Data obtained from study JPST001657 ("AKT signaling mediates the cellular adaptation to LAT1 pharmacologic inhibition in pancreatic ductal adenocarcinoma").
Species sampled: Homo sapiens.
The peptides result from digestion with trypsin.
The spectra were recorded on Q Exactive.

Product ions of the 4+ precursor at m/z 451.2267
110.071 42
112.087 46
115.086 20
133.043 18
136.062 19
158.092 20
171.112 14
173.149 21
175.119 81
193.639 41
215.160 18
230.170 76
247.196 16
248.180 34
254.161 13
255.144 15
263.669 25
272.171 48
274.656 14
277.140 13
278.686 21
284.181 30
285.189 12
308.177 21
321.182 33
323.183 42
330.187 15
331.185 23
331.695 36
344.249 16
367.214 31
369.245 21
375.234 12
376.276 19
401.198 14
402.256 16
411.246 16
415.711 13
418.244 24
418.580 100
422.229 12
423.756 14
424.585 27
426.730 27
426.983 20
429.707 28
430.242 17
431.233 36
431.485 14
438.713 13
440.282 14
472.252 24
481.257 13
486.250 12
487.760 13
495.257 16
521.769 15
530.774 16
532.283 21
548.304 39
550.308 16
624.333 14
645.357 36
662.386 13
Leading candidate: (+229.16)-RAS(+79.97)DC(+57.02)GLAPHRPR [99%]
Modified residues: a TMT 6/10/11-plex tag on the N-terminus, phosphorylation on S3 and carbamidomethylation on C5
Elemental formula: C68[13C]4H122N26[15N]O23PS
Calculated monoisotopic mass: 1800.8770 Da
Share of listed intensity explained: 55%
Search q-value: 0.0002
Species: Homo sapiens
Observed mass: 1800.878 Da
Assignments: 175.119: y1, 272.171: y2, 662.386: y5, 331.695: y5^2, 367.214: y6^2, 423.756: y7^2, 532.283: y9^2, 193.639: b1^2, 158.092: y1-NH3, 254.161: y2-H2O, 255.144: y2-NH3, 411.246: y3-NH3, 548.304: y4-NH3, 274.656: y4-NH3^2, 645.357: y5-NH3, 323.183: y5-NH3^2, 440.282: b2-NH3, 263.669: b3-H3PO4^2, 321.182: b4-H3PO4^2, 401.198: b5-H3PO4^2, 429.707: b6-H3PO4^2, 486.250: b7-H3PO4^2, 521.769: b8-H3PO4^2, 426.730: p-H3PO4^4, 171.112: GL internal, 110.071: imm(H), 112.087: imm(R-NH3), 133.043: imm(C(cam)), 230.170: tag ion, 426.983: p-H3PO4^4 M+1